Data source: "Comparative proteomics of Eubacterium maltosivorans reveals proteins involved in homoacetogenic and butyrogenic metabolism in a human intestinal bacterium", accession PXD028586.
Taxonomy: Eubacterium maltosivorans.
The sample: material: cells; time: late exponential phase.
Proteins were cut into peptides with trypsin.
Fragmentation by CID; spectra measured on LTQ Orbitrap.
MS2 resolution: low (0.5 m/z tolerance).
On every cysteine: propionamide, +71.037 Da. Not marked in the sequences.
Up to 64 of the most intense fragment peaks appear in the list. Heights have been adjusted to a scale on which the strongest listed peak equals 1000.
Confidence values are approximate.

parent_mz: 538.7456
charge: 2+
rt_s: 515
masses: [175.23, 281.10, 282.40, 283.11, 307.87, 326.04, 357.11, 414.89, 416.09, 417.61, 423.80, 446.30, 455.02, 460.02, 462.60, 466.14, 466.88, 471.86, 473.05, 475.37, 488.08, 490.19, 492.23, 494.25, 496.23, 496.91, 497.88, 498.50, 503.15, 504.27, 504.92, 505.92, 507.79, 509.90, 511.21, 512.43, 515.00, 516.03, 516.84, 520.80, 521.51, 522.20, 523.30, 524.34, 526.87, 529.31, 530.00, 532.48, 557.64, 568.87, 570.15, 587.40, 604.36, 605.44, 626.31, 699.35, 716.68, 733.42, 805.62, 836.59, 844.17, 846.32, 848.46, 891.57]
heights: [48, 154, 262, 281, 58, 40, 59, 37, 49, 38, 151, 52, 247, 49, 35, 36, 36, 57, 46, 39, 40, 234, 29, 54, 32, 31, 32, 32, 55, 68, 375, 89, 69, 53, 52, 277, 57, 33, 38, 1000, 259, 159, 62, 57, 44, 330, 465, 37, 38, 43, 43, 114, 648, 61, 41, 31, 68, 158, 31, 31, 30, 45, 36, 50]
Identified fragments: 604.36 (y(5)), 530.00 (parent-H2O 2+), 490.19 (y(4)), 733.42 (y(6)), 423.80 (y(7) 2+), 587.40 (b(5)), 605.44 (y(5) M+1), 175.23 (y(1)), 626.31 (b(6)-H2O)
Match: ETLENGEER
How sure: 98%
Alternatives: none
Modifications: none
Formula: C42H69N13O20
Theoretical neutral mass: 1075.4782 Da
Error: -1.4 ppm
Explained intensity: 26%
Backbone bonds with an ion: 5 of 8
Source protein: Glycine--tRNA ligase (glyQS, A0A4P9CCK3)
Position in protein: 349-357
Taxon: Eubacterium maltosivorans